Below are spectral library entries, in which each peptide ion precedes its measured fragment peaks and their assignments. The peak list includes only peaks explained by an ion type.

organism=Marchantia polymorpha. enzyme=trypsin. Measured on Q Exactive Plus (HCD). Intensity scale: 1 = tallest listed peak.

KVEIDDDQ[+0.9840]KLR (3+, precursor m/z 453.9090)
101.107  0.09 a1
102.055  0.36 immonium E
112.087  0.12 immonium R-NH3
158.092  0.11 y1-NH3
175.119  1.00 y1
211.145  0.09 b2-NH3
273.172  0.25 y4 2+
288.202  0.38 y2
330.685  0.17 y5 2+
388.199  0.21 y6 2+
416.297  0.22 y3
437.206  0.11 y7-NH3 2+
445.714  0.16 y7 2+
448.236  0.34 precursor-NH3 3+
502.256  0.27 y8 2+
545.339  0.16 y4
557.771  0.34 y9-H2O 2+
566.775  0.21 y9 2+
616.314  0.30 y10 2+
660.367  0.11 y5
700.347  0.10 b6
775.393  0.21 y6
890.421  0.44 y7
1003.495  0.22 y8
Probability correct: 99%

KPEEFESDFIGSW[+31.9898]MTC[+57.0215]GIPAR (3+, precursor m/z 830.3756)
102.055  0.06 immonium E
104.053  0.07 immonium M
120.081  0.69 immonium F
145.060  0.07 int. GS
159.091  0.07 immonium W
171.112  0.07 int. IG
175.119  0.29 y1
233.093  0.05 int. MT
235.107  0.07 int. DF-CO
263.101  0.15 int. DF
326.179  0.09 y3-NH3
332.122  0.08 int. SDF-H2O
337.176  0.05 y6 2+
343.208  1.00 y3
345.119  0.07 int. GSW[+31.9898]-H2O
350.135  0.13 int. SDF
363.129  0.05 int. GSW[+31.9898]
387.698  0.05 y7 2+
513.313  0.22 y5
673.342  0.22 y6
760.344  0.07 b6
774.392  0.40 y7
813.365  0.05 y14-NH3 2+
905.431  0.48 y8
962.408  0.19 b8
1109.476  0.30 b9
1123.494  0.09 y9
1222.565  0.19 b10
1267.547  0.12 y11
1279.576  0.08 b11
1348.582  0.05 b12-H2O
1366.607  0.09 b12
Probability correct: 90%

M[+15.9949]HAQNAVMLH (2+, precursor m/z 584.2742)
104.053  0.06 immonium M
110.072  0.43 immonium H
156.077  1.00 y1
221.103  0.23 b2-CH4SO
257.107  0.05 a2
269.160  0.23 y2
285.102  0.23 b2
292.137  0.06 b3-CH4SO
335.140  0.05 b6 2+
356.138  0.08 b3
400.201  0.12 y3
510.758  0.05 y9 2+
552.277  0.20 precursor-CH4SO 2+
669.277  0.05 b6
768.337  0.10 b7
795.382  0.06 y7-NH3
883.438  0.13 y8
899.382  0.11 b8
1012.468  0.07 b9
Probability correct: 95%

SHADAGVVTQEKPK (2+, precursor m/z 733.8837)
129.102  0.30 y1-H2O
225.098  1.00 b2
244.165  0.41 y2
296.135  0.45 b3
411.162  0.20 b4
475.219  0.09 b10-NH3 2+
482.197  0.23 b5
638.285  0.25 b7
690.367  0.11 y13 2+
724.874  0.16 precursor-H2O 2+
737.354  0.13 b8
829.478  0.16 y7
985.555  0.19 y9
1056.594  0.16 y10
1171.616  0.26 y11
1223.590  0.15 b12
1242.670  0.49 y12
Probability correct: 99%